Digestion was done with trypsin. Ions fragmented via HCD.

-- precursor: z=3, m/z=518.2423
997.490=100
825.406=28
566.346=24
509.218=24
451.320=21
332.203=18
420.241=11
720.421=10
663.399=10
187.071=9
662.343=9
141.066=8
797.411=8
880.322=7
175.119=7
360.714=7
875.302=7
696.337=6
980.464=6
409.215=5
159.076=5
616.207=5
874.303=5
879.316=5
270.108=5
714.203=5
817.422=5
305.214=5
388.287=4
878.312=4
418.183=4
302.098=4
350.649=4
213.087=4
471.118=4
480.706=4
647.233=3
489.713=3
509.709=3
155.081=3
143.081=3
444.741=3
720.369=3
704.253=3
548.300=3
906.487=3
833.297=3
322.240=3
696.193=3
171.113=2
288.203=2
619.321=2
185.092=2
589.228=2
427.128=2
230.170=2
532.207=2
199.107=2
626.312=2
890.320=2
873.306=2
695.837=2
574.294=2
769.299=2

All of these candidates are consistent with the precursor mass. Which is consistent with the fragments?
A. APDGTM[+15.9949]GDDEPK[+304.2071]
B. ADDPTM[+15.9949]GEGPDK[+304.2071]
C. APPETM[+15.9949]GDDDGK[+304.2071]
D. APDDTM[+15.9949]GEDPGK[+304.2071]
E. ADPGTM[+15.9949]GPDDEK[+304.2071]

B (ADDPTM[+15.9949]GEGPDK[+304.2071]). Ion matches (b and y): 2 for A, 14 for B, 1 for C, 7 for D and 3 for E.

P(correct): 98%
Assignments:
- 566.35: y2
- 451.32: y1
- 332.20: y3^2+
- 720.42: y4
- 663.40: y3
- 187.07: b2
- 360.71: y4^2+
- 159.08: a2
- 270.11: int GPD
- 305.21: tag ion
- 302.10: b3
- 647.23: b6
- 444.74: y6-H2O^2+
- 704.25: b7
- 906.49: y6
- 833.30: b8
- 589.23: int PTM[+15.9949]GEG
- 532.21: int PTM[+15.9949]GE
- 626.31: y9^2+
- 890.32: b9
- 769.30: b8-CH4SO